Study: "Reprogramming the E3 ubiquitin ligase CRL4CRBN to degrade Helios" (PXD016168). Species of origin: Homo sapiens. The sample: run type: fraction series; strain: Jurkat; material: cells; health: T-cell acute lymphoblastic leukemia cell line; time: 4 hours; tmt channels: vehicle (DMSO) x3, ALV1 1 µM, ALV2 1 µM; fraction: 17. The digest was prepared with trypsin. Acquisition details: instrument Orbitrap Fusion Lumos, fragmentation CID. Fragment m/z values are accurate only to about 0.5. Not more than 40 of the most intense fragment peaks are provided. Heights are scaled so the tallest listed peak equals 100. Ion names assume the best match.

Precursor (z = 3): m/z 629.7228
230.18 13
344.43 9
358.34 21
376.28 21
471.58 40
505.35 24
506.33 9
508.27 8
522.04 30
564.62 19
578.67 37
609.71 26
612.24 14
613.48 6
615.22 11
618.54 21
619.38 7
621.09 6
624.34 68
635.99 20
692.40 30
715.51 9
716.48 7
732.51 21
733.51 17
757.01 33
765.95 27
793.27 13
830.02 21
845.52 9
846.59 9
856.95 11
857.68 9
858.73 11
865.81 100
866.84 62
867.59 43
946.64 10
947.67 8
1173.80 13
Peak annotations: 376.28 (y1 +K(tmt)); 505.35 (y2 +E); 618.54 (y3 +L); 732.51 (y4 +N); 845.52 (y5 +L); 946.64 (y6 +T); 765.95 (y9(2+) +K(tmt)PE); 715.51 (b2 +(tmt)-QK(tmt)); 471.58 (b4(2+) +PE); 522.04 (b5(2+) +T); 578.67 (b6(2+) +L); 692.40 (b8(2+) +NL); 506.33 (y2+i); 619.38 (y3+i)
Top hit: (tmt)-QK(tmt)PETLNLEK(tmt) - very strong, 99%
Modifications: a TMT 6/10/11-plex tag on the N-terminus, a TMT 6/10/11-plex tag on K2 and a TMT 6/10/11-plex tag on K10
Monoisotopic mass: 1886.1445 Da
Intensity explained: 34%
Cleavages seen: 8 of 9
Source protein: Spindle and centriole-associated protein 1 (SPICE1, Q8N0Z3)
Location: 80-89
Neutral mass: 1886.147 Da
Order not fixed by the main ion series: P3-E4